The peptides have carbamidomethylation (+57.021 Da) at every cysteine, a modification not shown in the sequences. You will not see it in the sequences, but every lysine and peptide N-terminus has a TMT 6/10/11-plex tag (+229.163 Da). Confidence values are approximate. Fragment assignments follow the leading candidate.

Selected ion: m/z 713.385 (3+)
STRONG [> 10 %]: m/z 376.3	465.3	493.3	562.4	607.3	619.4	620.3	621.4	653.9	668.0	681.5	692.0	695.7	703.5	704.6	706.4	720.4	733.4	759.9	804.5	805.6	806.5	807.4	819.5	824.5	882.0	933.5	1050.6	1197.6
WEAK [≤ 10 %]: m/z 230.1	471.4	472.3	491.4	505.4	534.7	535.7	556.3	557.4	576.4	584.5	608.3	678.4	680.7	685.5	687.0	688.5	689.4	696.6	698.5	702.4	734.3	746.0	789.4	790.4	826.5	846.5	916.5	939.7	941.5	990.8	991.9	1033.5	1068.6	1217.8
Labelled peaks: 376.3 [y(1)] | 491.4 [y(2)] | 620.3 [y(3)] | 733.4 [y(4)] | 804.5 [y(5)] | 941.5 [y(6)] | 471.4 [y(6)^2+] | 698.5 [b(4)] | 826.5 [b(5)] | 939.7 [b(6)] | 1068.6 [b(7)] | 1197.6 [b(8)] | 668.0 [b(9)^2+] | 703.5 [b(10)^2+] | 759.9 [b(11)^2+] | 824.5 [b(12)^2+] | 1050.6 [b(7)-18] | 621.4 [y(3) M+1] | 734.3 [y(4) M+1]
Candidate sequences: {"ELPEQLQ(+0.98)EHAIEDK": 0.98}
Modified residues: deamidation on Q7
Chemical formula: C88[13C]8H154N20[15N]2O32
Share of listed intensity explained: 34%
Bond coverage: 10 of 13
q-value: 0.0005
From protein: Scaffold attachment factor B1 (SAFB, Q15424)
Protein's organism: Homo sapiens
Precursor neutral mass: 2137.133 Da
Stretches of unproven order: E1-E4

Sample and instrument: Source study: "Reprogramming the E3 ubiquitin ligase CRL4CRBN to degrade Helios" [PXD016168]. The sample material stems from Homo sapiens. Proteolytic enzyme: trypsin. MS2 spectra: CID, acquired on Orbitrap Fusion Lumos. The fragment scans are low resolution (about ±0.5 m/z).